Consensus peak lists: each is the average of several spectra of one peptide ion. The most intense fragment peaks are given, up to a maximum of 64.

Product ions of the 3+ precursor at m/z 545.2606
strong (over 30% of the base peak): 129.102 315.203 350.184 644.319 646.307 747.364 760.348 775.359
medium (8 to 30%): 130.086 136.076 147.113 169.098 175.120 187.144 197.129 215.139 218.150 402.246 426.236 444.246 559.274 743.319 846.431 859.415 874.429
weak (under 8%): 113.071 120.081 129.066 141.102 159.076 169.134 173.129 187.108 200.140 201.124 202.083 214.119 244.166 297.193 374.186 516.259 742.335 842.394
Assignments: 147.113 y1, 218.150 y2, 315.203 y3, 444.246 y4, 559.274 y5, 646.307 y6, 760.348 y7, 859.415 y8, 201.124 b3^2, 516.259 b4, 644.319 b6, 775.359 b7, 874.429 b8, 129.102 y1-H2O, 130.086 y1-NH3, 200.140 y2-H2O, 297.193 y3-H2O, 426.236 y4-H2O, 742.335 y7-H2O, 743.319 y7-NH3, 842.394 y8-NH3, 747.364 a7, 846.431 a8, 129.066 internal-AG, 141.102 internal-PA-CO, 169.098 internal-PA, 202.083 internal-NS, 214.119 internal-VN
ID: LMRDAGMVNSDEPAK
Estimated probability: 99%
Intensity explained: 78%
Residues the ladder does not order: L1-R3, A5-G6

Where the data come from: Organism(s): Escherichia coli. The fragments were produced by HCD.